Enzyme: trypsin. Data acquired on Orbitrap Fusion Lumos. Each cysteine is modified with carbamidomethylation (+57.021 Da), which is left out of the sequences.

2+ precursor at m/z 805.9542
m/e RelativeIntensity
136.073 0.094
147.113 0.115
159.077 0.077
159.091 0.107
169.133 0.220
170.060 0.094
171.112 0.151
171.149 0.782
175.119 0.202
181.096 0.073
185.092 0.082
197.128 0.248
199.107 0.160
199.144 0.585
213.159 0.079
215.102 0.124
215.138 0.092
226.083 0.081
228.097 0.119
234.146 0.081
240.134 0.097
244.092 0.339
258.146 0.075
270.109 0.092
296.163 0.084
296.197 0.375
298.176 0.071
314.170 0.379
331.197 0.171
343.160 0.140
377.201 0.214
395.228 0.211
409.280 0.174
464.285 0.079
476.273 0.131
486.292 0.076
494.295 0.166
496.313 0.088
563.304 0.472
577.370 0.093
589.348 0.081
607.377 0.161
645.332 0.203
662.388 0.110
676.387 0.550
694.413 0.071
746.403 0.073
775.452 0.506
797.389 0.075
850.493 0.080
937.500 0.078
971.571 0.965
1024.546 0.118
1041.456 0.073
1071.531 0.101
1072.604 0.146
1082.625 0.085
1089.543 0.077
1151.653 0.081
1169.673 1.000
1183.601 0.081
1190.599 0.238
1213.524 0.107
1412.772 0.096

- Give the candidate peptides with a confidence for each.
  VVDQPTPVVISVTEK
Conf.: 0.99

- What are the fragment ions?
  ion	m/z
y1	147.113
y3	377.201
y4	476.273
y5	563.304
y6	676.387
y7	775.452
y9	971.571
y9^2	486.292
y11	1169.673
y13	1412.772
b2	199.144
b3	314.170
y2-H2O	258.146
y11-H2O	1151.653
b3-H2O	296.163
a2	171.149
internal PV-CO	169.133
internal PT-CO	171.112
internal PT-H2O	181.096
internal PV	197.128
internal PT	199.107
internal VI	213.159
internal VD	215.102
internal DQ	244.092
internal PVV	296.197
internal TPV	298.176
internal VDQ	343.160
internal PTPV	395.228
internal PVVI	409.280
internal PTPVV	494.295
internal PVVIS	496.313
internal PTPVVI	607.377